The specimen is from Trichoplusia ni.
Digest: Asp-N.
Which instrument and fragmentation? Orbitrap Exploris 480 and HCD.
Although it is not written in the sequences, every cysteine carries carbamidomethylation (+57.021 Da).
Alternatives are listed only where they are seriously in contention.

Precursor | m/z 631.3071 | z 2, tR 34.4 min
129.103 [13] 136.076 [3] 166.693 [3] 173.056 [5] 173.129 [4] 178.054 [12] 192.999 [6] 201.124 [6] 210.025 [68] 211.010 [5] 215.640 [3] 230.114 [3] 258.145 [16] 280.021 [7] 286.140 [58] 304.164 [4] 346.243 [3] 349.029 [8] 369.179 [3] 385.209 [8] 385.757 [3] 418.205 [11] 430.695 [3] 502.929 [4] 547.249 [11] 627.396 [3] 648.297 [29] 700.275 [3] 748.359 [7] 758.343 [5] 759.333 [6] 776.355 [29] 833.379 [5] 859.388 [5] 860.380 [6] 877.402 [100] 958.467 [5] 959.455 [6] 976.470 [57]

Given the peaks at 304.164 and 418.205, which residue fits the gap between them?
Here the gap is 114.041, a match for asparagine (N) with its residue mass of 114.043.

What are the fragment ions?
y2 304.16, y3 418.21, y4 547.25, y5 648.30, y6 776.36, y7 877.40, y8 976.47, b2 173.06, b3 286.14, b4 385.21, y6-H2O 758.34, y6-NH3 759.33, y7-H2O 859.39, y7-NH3 860.38, y7-NH3++ 430.70, y8-H2O 958.47, a3 258.15, VT-CO internal 173.13, VT internal 201.12, TQ internal 230.11

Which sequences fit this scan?
1. DGIVTQTENRE (confidence 0.99)

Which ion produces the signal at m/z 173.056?
The annotation at m/z 173.056 is b2, which stands for the first 2 residues (DG), charge 1+.